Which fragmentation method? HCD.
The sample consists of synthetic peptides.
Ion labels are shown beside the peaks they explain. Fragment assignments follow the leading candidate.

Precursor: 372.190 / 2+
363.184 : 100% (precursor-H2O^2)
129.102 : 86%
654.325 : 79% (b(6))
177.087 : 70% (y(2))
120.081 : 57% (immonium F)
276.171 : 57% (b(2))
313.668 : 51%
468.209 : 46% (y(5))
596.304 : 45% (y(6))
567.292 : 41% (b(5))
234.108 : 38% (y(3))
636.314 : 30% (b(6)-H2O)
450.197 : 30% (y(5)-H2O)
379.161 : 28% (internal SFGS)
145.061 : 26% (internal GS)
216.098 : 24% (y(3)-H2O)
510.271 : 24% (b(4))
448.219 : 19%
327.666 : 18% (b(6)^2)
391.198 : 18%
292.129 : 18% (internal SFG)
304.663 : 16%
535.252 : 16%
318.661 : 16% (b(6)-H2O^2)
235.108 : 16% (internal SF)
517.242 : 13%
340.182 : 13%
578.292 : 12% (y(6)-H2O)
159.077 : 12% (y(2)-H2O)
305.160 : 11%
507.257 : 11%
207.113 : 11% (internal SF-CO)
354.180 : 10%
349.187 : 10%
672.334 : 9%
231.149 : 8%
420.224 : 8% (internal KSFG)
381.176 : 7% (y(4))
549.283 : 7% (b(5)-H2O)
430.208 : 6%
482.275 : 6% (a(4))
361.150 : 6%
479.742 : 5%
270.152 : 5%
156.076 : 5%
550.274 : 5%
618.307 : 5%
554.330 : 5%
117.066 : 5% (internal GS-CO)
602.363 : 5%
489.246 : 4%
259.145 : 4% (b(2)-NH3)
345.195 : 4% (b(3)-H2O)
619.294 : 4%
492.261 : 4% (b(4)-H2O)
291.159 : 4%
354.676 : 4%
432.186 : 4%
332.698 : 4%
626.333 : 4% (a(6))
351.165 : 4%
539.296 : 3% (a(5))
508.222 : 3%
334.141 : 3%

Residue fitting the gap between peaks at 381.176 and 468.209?
The gap comes to 87.033. The residue that fits is serine (S), residue mass 87.032.

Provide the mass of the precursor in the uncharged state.
Neutral mass: 742.365 Da; formula: (m/z − 1.00728) × 2.

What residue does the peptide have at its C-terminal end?
That is alanine (A).

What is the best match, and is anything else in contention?
FKSFGSA
Estimated probability: 99%

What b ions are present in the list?
b2, b4, b5 and b6.